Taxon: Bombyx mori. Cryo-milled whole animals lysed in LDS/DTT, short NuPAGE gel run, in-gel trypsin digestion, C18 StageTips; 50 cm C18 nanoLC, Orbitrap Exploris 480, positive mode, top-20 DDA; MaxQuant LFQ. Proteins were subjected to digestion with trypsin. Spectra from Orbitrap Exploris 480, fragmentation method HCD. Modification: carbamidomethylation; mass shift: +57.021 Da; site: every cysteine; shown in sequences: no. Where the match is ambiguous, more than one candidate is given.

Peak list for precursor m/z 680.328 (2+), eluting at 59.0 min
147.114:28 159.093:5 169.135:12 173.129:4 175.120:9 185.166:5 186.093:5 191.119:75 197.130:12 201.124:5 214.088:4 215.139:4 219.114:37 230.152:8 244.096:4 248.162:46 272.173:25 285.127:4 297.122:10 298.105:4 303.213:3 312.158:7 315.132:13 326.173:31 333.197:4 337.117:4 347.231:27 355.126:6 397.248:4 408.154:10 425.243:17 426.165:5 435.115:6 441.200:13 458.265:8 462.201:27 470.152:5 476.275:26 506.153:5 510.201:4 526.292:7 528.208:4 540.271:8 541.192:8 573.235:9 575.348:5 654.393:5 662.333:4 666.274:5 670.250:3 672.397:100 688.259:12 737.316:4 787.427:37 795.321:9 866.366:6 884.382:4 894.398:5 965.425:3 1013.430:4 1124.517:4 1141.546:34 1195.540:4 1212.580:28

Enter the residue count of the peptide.
The peptide is 12 residues long.

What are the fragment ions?
- 147.114: y1
- 169.135: internal-PV-CO
- 173.129: internal-VT-CO
- 191.119: a2
- 197.130: internal-PV
- 201.124: internal-VT
- 219.114: b2
- 230.152: y2-H2O
- 244.096: internal-NE
- 248.162: y2
- 297.122: internal-ANE-H2O
- 312.158: internal-DPV
- 315.132: internal-ANE
- 326.173: internal-PVE
- 337.117: internal-NEQ[-17.0265]-H2O
- 347.231: y3
- 355.126: internal-NEQ[-17.0265]
- 425.243: internal-PVEV
- 426.165: internal-ANEQ[-17.0265]
- 441.200: internal-DPVE
- 458.265: y4-H2O
- 462.201: b4
- 470.152: internal-NEQ[-17.0265]D
- 476.275: y4
- 526.292: internal-PVEVT
- 573.235: b5
- 575.348: y5
- 654.393: y6-H2O
- 670.250: b6-H2O
- 672.397: y6
- 688.259: b6
- 787.427: y7
- 866.366: b8-H2O
- 884.382: b8
- 1013.430: b9
- 1124.517: y10-NH3
- 1141.546: y10
- 1195.540: b11-H2O
- 1212.580: y11

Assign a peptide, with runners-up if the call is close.
FANEQ[-17.0265]DPVEVTK
ID confidence: probable, 85%
Could also be: FAN[-17.0265]EQDPVEVTK [unlikely, 5%]
Positional isomers that this scan does not fully resolve.

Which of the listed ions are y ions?
y1, y2, y3, y4, y5, y6, y7, y10 and y11.

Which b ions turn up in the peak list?
b2, b4, b5, b6, b8 and b9.

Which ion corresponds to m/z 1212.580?
The peak at m/z 1212.580 comes from y11, that is, the last 11 residues (ANEQDPVEVTK), charge 1+.

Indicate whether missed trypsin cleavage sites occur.
Missed cleavages: none.